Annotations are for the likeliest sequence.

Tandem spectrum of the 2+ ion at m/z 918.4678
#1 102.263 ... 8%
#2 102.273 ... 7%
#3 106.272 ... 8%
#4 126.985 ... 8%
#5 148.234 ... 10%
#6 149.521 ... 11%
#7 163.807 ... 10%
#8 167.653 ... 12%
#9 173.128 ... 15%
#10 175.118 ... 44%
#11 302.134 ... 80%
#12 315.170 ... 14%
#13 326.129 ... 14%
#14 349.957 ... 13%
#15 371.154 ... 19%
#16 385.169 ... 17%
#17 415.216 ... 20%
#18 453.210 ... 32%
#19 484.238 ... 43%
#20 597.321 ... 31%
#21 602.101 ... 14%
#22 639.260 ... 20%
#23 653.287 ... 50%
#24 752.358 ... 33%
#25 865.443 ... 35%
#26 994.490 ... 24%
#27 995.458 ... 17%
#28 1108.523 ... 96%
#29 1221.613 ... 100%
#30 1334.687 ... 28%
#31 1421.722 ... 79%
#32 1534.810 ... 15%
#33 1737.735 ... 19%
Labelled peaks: {"y_1": 175.12, "y_5": 653.29, "y_6": 752.36, "y_7": 865.44, "y_8": 994.49, "y_9": 1108.52, "y_10": 1221.61, "y_11": 1334.69, "y_12": 1421.72, "y_13": 1534.81, "b_3": 302.13, "b_4": 415.22, "b_5-H2O": 484.24, "b_6-H2O": 597.32}
Sequences that fit:
* SDVISILNELVGEYER (confidence 0.99)
Mods: none
Formula: C80H130N20O29
Bond coverage: 10 of 15
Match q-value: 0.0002
Neutral mass: 1834.921 Da

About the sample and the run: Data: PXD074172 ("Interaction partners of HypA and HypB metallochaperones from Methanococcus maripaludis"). Biological source: Methanococcus maripaludis. The sample: material: Strep-Tactin affinity-purified protein complexes. Peptides were produced with trypsin as the protease. Acquisition was done on Orbitrap Fusion Lumos.